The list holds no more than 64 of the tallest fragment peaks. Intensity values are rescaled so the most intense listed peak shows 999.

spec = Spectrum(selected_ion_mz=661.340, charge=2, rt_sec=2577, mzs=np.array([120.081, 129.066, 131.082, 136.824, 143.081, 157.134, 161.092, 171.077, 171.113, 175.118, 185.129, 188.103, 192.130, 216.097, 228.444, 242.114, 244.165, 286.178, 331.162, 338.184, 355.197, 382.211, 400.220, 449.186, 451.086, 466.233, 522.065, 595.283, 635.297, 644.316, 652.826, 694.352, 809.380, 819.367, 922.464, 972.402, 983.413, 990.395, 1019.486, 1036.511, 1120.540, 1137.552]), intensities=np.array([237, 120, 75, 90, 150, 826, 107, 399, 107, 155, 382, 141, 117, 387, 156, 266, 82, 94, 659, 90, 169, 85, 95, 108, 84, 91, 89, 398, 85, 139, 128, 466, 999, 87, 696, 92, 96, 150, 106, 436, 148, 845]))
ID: AITNLDVEQYR [very high, 99%]
Chemical formula: C57H92N16O20
Theoretical neutral mass: 1320.6674 Da
Explained intensity: 64%
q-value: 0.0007
Source protein: Glycerol-3-phosphate dehydrogenase, mitochondrial (Gpd2, P35571)
Organism: Rattus norvegicus
Residues whose order the peaks leave open: A1-I2
Peak identities:
- a2, 157.134
- y1, 175.118
- b2, 185.129
- TN-CO internal, 188.103
- TN internal, 216.097
- b3, 286.178
- y2, 338.184
- b4-H2O, 382.211
- b4, 400.220
- y3, 466.233
- y4, 595.283
- p-NH3²⁺, 652.826
- y5, 694.352
- y6, 809.380
- y7, 922.464
- y8-NH3, 1019.486
- y8, 1036.511
- y9-NH3, 1120.540
- y9, 1137.552

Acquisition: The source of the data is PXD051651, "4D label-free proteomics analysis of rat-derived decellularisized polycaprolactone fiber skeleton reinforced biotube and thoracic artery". The biological source of the sample is Rattus norvegicus. Experimental condition: material: decellularized polycaprolactone fiber reinforced biotube. The digesting enzyme was trypsin. Acquisition details: instrument Orbitrap Fusion, fragmentation HCD.